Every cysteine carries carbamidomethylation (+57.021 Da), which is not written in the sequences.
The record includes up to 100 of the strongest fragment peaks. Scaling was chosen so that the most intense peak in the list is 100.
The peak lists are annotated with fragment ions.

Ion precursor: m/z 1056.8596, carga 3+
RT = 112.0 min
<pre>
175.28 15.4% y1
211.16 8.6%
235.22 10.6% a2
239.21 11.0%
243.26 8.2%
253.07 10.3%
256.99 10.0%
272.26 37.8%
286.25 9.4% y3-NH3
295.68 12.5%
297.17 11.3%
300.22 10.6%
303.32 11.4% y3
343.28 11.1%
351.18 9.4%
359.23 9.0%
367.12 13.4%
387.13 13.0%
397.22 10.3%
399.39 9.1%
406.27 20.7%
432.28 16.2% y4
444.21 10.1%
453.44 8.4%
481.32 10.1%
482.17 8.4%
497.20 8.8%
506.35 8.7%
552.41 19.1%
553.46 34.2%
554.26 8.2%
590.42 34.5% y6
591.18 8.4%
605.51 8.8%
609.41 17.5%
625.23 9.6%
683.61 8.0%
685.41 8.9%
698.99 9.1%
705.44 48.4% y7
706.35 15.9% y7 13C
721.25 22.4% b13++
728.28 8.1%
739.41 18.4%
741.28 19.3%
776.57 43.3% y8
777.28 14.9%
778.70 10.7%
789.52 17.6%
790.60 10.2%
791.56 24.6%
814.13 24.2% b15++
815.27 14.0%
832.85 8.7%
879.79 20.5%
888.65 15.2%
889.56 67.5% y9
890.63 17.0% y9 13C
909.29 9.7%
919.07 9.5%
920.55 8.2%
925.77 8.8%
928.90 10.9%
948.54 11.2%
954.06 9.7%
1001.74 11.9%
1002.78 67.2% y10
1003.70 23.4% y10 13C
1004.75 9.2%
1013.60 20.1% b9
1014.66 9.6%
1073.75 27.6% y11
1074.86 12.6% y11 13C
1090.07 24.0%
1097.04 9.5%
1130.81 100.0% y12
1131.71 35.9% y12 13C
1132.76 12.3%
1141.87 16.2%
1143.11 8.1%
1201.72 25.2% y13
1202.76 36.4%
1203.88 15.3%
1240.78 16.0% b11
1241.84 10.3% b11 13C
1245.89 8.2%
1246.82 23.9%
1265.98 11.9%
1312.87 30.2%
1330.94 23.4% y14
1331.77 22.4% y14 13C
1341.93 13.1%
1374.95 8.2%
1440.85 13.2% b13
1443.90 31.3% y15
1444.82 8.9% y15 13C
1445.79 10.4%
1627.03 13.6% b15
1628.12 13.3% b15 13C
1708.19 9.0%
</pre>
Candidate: VYVPHGM[Oxidation]NVQVAEGEVIEAGALLADASEGAR
Probability correct: 99%
Calculated mass: 3167.5557 Da
Precursor error: +0.4 ppm
Intensity explained: 47%
From protein: DNA-directed RNA polymerase subunit beta' (rpoC, Q9RVW0)
Location: 299-329
Organism: Deinococcus radiodurans
Observed mass: 3167.557 Da

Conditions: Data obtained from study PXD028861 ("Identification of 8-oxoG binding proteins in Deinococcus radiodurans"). The specimen is from Deinococcus radiodurans R1 = ATCC 13939 = DSM 20539. Lysates were pulled down with biotinylated 8-oxoG or unmodified 24-mer RNA on streptavidin beads and eluted with high salt. The eluate was run briefly into SDS-PAGE and digested with trypsin in-gel. LC-MS/MS on Orbitrap, with Sequest HT spectral counting. The sample: strain: R1 (ATCC 13939); material: whole-cell lysate; genotype: wild type; treatment: 8-oxoG-modified RNA bait; medium: TGY; time: harvested at OD600 0.8; extract: RNA affinity pull-down eluate. Digestion protease: trypsin. The experiment used HCD for fragmentation. MS2 resolution: low (0.5 m/z tolerance).